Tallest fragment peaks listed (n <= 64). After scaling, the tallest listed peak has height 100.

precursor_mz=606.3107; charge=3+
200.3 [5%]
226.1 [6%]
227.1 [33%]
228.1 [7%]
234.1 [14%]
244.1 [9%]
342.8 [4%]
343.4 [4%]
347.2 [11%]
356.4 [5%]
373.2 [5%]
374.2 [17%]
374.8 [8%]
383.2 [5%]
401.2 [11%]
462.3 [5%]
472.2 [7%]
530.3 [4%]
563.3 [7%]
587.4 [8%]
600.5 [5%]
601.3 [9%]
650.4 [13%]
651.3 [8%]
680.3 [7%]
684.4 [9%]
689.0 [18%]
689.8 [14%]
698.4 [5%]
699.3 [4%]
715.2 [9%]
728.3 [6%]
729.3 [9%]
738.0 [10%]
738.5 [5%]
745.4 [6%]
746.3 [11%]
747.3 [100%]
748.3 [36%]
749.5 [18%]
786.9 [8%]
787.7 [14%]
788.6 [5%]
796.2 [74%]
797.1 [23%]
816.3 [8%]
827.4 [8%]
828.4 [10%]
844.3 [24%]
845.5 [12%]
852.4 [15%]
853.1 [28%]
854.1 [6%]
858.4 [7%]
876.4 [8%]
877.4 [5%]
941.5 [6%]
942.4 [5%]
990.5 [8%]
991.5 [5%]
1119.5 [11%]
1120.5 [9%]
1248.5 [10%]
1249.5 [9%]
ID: ILVDKEENEPSTDLSK
Estimated probability: 99%
Could also be: none
Mass error: +0.0 ppm; Share of listed intensity explained: 57%; Bond coverage: 13 of 15; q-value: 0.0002; Observed mass: 1815.910 Da
Peak labels: b2 227.1; y2 234.1; y3 347.2; y7(2+) 374.2; y5 563.3; y6 650.4; y12(2+) 689.0; b6 698.4; y7-18 729.3; y13(2+) 746.3; y7 747.3; y7+i 748.3; y14-18(2+) 786.9; y14(2+) 796.2; b7 827.4; y15(2+) 852.4; y8-18 858.4; y8 876.4; y8+i 877.4; b8 941.5; y9 990.5; y9+i 991.5; y10 1119.5; y10+i 1120.5; y11 1248.5; y11+i 1249.5

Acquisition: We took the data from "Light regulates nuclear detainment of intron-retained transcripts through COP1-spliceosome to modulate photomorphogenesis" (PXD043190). Species of origin: Arabidopsis thaliana. Sample details: genotype: DCS6 overexpression (YFP tag); treatment: immunoprecipitation bait DCS6 (YFP tag). Peptides were generated by digestion with trypsin. Peptides were fragmented with HCD and the spectra were recorded on Orbitrap Fusion. Fragment tolerance: 0.5 m/z.